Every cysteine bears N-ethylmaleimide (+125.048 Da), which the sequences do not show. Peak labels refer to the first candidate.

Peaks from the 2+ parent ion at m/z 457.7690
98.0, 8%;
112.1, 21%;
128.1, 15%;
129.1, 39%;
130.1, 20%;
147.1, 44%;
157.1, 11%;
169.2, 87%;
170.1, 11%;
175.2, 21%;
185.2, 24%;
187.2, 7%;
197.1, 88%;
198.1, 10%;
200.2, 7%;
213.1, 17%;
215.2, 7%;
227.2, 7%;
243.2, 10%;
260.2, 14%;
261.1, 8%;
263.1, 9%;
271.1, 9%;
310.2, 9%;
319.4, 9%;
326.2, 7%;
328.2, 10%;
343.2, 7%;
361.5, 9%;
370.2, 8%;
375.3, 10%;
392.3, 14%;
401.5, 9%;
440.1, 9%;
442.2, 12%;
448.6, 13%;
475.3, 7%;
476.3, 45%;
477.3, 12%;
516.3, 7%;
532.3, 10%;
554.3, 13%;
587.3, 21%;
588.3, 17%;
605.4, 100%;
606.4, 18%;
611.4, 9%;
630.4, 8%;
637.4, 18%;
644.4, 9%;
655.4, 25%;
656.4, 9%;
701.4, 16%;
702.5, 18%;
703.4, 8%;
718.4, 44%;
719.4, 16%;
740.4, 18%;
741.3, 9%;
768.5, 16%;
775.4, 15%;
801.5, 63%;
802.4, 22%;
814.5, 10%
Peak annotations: 147.1 is y1 +K, 702.5 is y5, 801.5 is y6 +V, 401.5 is y6^2, 213.1 is b2 +LV, 554.3 is b4 +CL, 768.5 is b6 +LT, 129.1 is y1-18, 343.2 is y3-18, 185.2 is a2, 703.4 is y5+i, 802.4 is y6+i
Candidates: {"LVCLLTK": "very low, 25%", "PDLQVTIK as its M+1 isotope": "very low, 5%"}
More than one sequence is compatible with the scan.
Observed mass: 913.523 Da

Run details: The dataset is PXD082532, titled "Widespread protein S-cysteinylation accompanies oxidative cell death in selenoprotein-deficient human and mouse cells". Organisms in this study: Homo sapiens and Mus musculus. The study asks whether disrupting selenocysteine metabolism upstream of GPX4 drives oxidative cell death, measuring protein S-cysteinylation. PSTK-knockout human HT-1080 cells and Txnrd1-knockout mouse Pfa1 cells were treated with or without buthionine sulfoximine to deplete glutathione, in the presence of liproxstatin-1, and cysteinylated, NEM-capped and unmodified cysteines were quantified in the same run. The sample: extract: in-gel tryptic digest. Proteins were proteolysed with trypsin. For these measurements the instrument was Orbitrap Fusion Lumos and fragmentation was done by HCD. Fragments were measured at unit resolution, so match them within 0.5 m/z.